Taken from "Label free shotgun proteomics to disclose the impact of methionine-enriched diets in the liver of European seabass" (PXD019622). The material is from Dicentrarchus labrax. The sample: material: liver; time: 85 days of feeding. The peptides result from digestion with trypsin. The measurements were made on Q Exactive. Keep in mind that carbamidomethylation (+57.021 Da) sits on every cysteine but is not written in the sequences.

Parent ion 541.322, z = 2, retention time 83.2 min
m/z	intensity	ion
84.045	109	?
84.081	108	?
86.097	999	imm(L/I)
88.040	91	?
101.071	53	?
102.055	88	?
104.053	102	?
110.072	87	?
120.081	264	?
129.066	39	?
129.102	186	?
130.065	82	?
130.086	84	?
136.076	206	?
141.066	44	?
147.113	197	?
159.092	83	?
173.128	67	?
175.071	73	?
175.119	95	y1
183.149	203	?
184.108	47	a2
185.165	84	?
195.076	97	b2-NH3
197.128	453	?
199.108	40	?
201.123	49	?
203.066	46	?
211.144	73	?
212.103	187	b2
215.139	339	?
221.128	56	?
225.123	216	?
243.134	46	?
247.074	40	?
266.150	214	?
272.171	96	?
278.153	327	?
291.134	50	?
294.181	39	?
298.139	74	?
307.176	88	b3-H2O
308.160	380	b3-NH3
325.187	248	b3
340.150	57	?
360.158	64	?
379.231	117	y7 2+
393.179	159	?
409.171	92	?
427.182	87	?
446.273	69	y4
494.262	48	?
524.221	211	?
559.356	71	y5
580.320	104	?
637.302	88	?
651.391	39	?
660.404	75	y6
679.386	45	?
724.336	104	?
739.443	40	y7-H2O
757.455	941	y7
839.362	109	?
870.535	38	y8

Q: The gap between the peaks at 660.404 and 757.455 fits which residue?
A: Observed 97.051, residue mass 97.053, matched to proline (P).

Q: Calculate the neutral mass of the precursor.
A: With 1.00728 as the proton mass, (m/z − 1.00728) × 2 = 1080.629 Da.

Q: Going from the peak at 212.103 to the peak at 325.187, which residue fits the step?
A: That is a gap of 113.084, so it matches leucine or isoleucine (L/I) (residue mass 113.084).

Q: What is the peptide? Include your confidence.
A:
#1 NPLPTLTLGR (prob. 99%)

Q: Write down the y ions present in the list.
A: y1, y4, y5, y6, y7 and y8.

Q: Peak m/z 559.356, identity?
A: m/z 559.356 = y5; the last 5 residues (LTLGR), charge 1+.